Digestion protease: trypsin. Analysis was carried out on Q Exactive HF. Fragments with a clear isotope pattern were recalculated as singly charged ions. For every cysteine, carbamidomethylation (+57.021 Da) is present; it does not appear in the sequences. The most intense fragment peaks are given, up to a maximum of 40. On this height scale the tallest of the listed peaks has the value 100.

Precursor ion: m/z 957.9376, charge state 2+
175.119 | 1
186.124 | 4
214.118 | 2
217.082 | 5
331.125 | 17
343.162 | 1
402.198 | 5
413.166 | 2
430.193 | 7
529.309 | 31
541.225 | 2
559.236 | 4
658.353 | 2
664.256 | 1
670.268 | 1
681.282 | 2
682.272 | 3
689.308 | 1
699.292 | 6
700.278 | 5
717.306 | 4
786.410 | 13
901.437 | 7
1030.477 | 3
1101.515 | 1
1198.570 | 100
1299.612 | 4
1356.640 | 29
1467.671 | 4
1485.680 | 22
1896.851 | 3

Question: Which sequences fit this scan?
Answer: SENVEGTPAEDGAEPGSLR
Estimated confidence: 99%

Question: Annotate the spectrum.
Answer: [(175.119, "y1"), (186.124, "internal-NV-28"), (214.118, "internal-NV"), (217.082, "b2"), (331.125, "b3"), (343.162, "internal-ENV"), (402.198, "a4"), (413.166, "b4-17"), (430.193, "b4"), (529.309, "y5"), (541.225, "b5-18"), (559.236, "b5"), (658.353, "y6"), (689.308, "a7"), (699.292, "b7-18"), (700.278, "b7-17"), (717.306, "b7"), (786.410, "y8"), (901.437, "y9"), (1030.477, "y10"), (1101.515, "y11"), (1198.570, "y12"), (1299.612, "y13"), (1356.640, "y14"), (1467.671, "y15-18"), (1485.680, "y15")]

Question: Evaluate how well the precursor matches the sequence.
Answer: The deviation from the calculated m/z of 957.9374 is +0.2 ppm.

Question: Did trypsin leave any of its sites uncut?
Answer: The peptide contains none.